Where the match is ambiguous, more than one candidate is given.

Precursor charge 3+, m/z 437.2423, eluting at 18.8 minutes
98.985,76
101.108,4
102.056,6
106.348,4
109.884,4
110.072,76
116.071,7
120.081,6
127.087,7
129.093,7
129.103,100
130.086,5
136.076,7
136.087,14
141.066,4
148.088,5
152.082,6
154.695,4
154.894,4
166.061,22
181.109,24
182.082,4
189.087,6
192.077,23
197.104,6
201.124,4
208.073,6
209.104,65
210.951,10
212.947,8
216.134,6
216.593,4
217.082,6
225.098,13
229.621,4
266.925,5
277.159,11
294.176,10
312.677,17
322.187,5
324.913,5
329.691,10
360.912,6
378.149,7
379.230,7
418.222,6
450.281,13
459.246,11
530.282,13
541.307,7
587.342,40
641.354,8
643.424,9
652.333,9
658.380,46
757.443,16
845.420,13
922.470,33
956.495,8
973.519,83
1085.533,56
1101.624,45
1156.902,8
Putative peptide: AHKSEVAHRFK, near certain
Mods: none | Chemical formula: C58H92N20O15 | Mass error: -0.0 ppm | Cleavages seen: 7 of 10 | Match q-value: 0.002 | From protein: Albumin (ALB, P02768) | Observed mass: 1308.705 Da
Fragment assignments: 294.176: y2, 450.281: y3, 587.342: y4, 658.380: y5, 329.691: y5++, 757.443: y6, 379.230: y6++, 973.519: y8, 1101.624: y9, 209.104: b2, 652.333: b6, 129.103: y1-H2O, 130.086: y1-NH3, 277.159: y2-NH3, 641.354: y5-NH3, 956.495: y8-NH3, 181.109: a2, 189.087: internal-SE-CO, 216.134: internal-KS, 217.082: internal-SE, 101.108: K immonium, 102.056: E immonium, 110.072: H immonium, 120.081: F immonium

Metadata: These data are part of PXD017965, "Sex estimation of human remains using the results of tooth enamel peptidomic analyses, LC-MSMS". Organism of origin: Homo sapiens. Conditions of this sample: material: tooth enamel (archaeological remains). Measurement was carried out with no protease digestion. Instrument | Q Exactive.